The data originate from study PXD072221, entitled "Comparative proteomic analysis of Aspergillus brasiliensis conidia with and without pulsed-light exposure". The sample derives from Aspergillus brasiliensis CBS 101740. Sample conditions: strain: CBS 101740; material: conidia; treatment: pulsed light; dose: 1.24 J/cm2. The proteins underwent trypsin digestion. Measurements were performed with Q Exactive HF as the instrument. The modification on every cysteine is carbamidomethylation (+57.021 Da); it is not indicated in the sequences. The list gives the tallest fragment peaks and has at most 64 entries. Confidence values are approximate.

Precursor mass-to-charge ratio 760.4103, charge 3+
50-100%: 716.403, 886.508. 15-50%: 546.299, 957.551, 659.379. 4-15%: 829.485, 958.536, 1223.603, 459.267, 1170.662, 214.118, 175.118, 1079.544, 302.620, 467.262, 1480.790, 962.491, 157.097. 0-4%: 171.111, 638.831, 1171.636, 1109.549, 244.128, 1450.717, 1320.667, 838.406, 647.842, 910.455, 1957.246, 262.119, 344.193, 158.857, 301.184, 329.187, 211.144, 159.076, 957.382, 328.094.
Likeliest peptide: GVGTGLADKYFGGVAGIGISANVR
Match confidence: 0.99
Formula: C101H163N29O31
Calculated monoisotopic mass: 2278.2070 Da
Precursor mass error: +0.9 ppm
Bonds covered: 14 of 23
Protein match: T6SS Phospholipase effector Tle1-like catalytic domain-containing protein (ASPBRDRAFT_167625, A0A1L9V2E8)
Position in protein: 59-82
Neutral mass: 2278.209 Da
Stretches of unproven order: G1-V2, T4-K9, A21-V23
Marked peaks: {"157.097": "b2", "159.076": "internal-GT", "171.111": "internal-GL", "175.118": "y1", "214.118": "b3", "244.128": "internal-DK", "262.119": "internal-FGG", "459.267": "y4", "467.262": "b6-H2O", "546.299": "y5", "659.379": "y6", "716.403": "y7", "829.485": "y8", "886.508": "y9", "957.551": "y10", "962.491": "b10", "1109.549": "b11", "1170.662": "y13", "1223.603": "b13", "1450.717": "b16", "1480.790": "y15"}